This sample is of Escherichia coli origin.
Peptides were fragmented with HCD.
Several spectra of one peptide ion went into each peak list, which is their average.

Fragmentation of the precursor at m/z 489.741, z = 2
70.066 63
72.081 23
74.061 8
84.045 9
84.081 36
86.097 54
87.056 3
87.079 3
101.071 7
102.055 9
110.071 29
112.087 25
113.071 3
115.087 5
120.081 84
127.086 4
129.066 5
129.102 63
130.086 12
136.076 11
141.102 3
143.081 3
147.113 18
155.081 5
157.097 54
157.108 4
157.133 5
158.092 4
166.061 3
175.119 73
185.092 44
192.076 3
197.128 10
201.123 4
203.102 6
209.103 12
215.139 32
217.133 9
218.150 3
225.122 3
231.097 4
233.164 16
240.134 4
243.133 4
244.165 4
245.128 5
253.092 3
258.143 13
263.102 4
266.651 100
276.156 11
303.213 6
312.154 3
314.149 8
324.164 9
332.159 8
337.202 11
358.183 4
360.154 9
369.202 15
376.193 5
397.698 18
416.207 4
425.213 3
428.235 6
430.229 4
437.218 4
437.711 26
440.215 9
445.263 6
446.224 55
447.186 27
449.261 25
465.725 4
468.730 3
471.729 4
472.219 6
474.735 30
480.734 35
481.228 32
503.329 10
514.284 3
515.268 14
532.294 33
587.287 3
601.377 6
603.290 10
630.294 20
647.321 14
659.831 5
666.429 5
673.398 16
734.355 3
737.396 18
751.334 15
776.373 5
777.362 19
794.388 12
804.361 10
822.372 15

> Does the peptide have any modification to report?
No, nothing to report.

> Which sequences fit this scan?
  SPFDSGGRR (prob. 99%)

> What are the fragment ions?
70.066 immonium P | 112.087 immonium R-NH3 | 120.081 immonium F | 157.097 a2 | 157.108 y1-H2O | 158.092 y1-NH3 | 175.119 y1 | 185.092 b2 | 217.133 PF-CO internal | 245.128 PF internal | 263.102 FD internal | 266.651 y5²⁺ | 314.149 b3-H2O | 324.164 y6²⁺ | 332.159 b3 | 358.183 SGGR internal | 360.154 PFD internal | 397.698 y7²⁺ | 428.235 y4-NH3 | 437.218 y8-H2O²⁺ | 437.711 y8-NH3²⁺ | 445.263 y4 | 446.224 y8²⁺ | 447.186 b4 | 480.734 precursor-H2O²⁺ | 481.228 precursor-NH3²⁺ | 514.284 y5-H2O | 515.268 y5-NH3 | 532.294 y5 | 630.294 y6-NH3 | 647.321 y6 | 776.373 y7-H2O | 777.362 y7-NH3 | 794.388 y7 | 804.361 b8